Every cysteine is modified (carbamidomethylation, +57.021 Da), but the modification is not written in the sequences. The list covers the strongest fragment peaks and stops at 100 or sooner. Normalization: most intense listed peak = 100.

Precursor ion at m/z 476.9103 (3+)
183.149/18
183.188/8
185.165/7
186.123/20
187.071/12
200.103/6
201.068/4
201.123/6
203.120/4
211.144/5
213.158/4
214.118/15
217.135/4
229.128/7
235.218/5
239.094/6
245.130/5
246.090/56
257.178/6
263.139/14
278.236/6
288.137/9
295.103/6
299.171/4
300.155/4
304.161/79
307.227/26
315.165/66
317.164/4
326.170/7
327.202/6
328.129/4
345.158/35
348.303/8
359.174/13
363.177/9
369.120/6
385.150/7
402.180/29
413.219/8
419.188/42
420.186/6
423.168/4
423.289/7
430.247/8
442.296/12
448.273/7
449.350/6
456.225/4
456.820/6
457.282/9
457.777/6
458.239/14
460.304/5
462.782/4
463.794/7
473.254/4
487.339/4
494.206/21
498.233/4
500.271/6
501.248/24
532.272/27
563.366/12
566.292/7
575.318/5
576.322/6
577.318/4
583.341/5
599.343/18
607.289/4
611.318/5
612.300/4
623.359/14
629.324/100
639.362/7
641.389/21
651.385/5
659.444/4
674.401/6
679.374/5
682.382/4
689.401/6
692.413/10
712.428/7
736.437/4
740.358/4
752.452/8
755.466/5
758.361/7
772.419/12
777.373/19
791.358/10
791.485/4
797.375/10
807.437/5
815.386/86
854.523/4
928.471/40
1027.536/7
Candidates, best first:
  (carb)-IMNVIGEPIDER [0.99]
Monoisotopic mass: 1427.7079 Da
Precursor error: +0.8 ppm
Share of listed intensity explained: 60%
Bond coverage: 9 of 11
Protein: ATP synthase F(1) complex subunit beta, mitochondrial (ATP5F1B, P06576)
Protein's organism: Homo sapiens
Annotated peaks: y2 at 304.161, y3 at 419.188, y4 at 532.272, y5 at 629.324, y5++ at 315.165, y6 at 758.361, y7 at 815.386, y8 at 928.471, y9 at 1027.536, b2 at 288.137, b3 at 402.180, b4 at 501.248, y5-H2O at 611.318, y5-NH3 at 612.300, y6-H2O at 740.358, y7-H2O at 797.375, y8-NH3++ at 456.225, b3-NH3 at 385.150, a4 at 473.254, int PI-CO at 183.149, int VI-CO at 185.165, int NV-CO at 186.123, int GE at 187.071, int PI at 211.144, int VI at 213.158, int NV at 214.118, int MN at 246.090, int IGE at 300.155, int PID at 326.170, int NVI at 327.202, int MNV at 345.158, int MNVI at 458.239

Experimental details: Organism of origin: Homo sapiens. Recorded for this sample: strain: BT-474; material: cultured breast cancer cells; extract: full proteome, hydrophilic strong anion exchange fractionation; fraction: 14. Digested with trypsin. Method used for fragmentation: HCD.